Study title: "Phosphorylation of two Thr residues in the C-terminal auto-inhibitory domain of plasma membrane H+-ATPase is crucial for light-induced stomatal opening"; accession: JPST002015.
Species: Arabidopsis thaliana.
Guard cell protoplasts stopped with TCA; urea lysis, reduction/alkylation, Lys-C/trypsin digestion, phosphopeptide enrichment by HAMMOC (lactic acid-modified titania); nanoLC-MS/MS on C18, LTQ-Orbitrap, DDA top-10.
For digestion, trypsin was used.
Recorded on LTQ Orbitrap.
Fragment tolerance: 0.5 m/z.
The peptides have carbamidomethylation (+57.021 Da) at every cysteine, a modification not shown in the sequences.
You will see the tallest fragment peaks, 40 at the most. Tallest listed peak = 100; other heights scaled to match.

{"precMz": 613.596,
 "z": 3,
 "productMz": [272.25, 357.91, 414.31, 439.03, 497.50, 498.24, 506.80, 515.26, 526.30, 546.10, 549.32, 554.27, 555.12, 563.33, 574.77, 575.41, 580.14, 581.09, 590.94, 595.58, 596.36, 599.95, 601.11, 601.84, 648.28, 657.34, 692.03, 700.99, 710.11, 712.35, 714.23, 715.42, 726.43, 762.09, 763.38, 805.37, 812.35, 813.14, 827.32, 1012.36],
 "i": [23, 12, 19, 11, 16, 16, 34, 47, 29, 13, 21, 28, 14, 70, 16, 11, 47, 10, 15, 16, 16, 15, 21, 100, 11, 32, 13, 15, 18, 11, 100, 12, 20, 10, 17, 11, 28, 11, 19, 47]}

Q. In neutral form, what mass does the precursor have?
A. Computed: 1837.766 Da. Method: (m/z − 1.00728) × 3.

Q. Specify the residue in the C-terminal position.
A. Arginine, R.

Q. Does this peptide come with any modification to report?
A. Yes, record phosphorylation on S14.

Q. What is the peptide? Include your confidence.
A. DNSVCHEGIITSSS(+79.97)PR, probability 90% or DNSVCHEGIITSS(+79.97)SPR, probability 5%
The fragments leave the site open.

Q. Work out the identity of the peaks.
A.
714.23,y6
563.33,b10^2
515.26,y5-H3PO4
1012.36,b9
506.80,b9^2
657.34,b12^2
526.30,y4
554.27,b10-H2O^2
272.25,y2
827.32,y7
414.31,y7^2
700.99,b13^2
715.42,y6 13C
575.41,y15^3
648.28,b12-H2O^2
805.37,y14^2
439.03,y3
712.35,y12^2
762.09,y13^2

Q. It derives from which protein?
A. Transducin/WD40 repeat-like superfamily protein (DAW1, F4JN30), residues 830 to 845 (other genes whose proteins hold it: 4).

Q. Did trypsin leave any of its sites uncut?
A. It has none.

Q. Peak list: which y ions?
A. y2, y3, y4, y6, y7, y12, y13, y14 and y15.